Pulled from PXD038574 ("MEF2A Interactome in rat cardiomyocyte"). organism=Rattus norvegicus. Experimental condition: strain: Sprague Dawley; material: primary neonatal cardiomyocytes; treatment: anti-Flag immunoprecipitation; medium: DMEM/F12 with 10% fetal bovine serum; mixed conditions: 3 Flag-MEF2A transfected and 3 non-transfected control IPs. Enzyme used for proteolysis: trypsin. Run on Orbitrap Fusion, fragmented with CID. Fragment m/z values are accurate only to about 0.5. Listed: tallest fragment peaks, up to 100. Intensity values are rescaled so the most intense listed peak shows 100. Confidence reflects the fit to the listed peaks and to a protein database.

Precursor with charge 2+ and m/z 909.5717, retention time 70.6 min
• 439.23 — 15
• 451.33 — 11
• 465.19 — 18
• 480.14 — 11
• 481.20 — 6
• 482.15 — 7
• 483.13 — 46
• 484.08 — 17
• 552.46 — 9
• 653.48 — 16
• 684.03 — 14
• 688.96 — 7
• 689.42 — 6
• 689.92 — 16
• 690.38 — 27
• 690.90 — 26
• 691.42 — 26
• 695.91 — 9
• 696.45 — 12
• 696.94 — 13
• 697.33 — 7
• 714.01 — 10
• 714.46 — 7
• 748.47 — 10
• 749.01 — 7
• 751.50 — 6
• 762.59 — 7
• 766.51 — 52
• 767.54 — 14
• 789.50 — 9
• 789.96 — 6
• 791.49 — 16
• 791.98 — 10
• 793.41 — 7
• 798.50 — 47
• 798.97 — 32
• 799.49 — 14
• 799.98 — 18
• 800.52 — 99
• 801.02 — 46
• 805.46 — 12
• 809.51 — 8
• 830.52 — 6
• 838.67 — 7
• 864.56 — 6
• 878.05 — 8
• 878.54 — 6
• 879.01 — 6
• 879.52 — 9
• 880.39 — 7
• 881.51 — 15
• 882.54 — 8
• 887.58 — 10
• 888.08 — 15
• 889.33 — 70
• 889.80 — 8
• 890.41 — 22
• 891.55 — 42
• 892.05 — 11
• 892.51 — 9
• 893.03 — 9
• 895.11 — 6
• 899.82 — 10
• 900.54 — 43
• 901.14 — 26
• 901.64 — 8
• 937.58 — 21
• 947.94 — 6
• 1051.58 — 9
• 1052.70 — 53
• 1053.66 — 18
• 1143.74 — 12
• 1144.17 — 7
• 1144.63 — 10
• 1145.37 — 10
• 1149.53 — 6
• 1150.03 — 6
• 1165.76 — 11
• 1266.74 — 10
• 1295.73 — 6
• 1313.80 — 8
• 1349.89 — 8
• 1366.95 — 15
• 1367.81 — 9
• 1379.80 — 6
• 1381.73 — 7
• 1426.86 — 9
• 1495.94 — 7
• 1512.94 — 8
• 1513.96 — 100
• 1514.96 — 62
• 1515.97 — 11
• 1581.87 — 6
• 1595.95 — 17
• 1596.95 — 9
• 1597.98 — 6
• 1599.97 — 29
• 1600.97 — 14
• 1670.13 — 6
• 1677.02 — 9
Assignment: [+304.2054]-SLK[+304.2054]DITTK[+304.2054]
Certainty: confident
Elemental formula: C60[13C]21H144N19[15N]3O23; Theoretical neutral mass: 1817.1390 Da; Cleavages seen: 7 of 7; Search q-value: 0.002; Observed mass: 1817.129 Da
Fragment ions:
- y1, 451.33
- y2, 552.46
- y3, 653.48
- y7 2+, 714.01
- y4-H2O, 748.47
- y4, 766.51
- y4 13C, 767.54
- y5-NH3, 864.56
- y5, 881.51
- y5 13C, 882.54
- precursor-H2O 2+, 900.54
- b3, 937.58
- b4, 1052.70
- b4 13C, 1053.66
- b5, 1165.76
- b6, 1266.74
- y6-H2O, 1295.73
- y6, 1313.80
- b7-H2O, 1349.89
- y7, 1426.86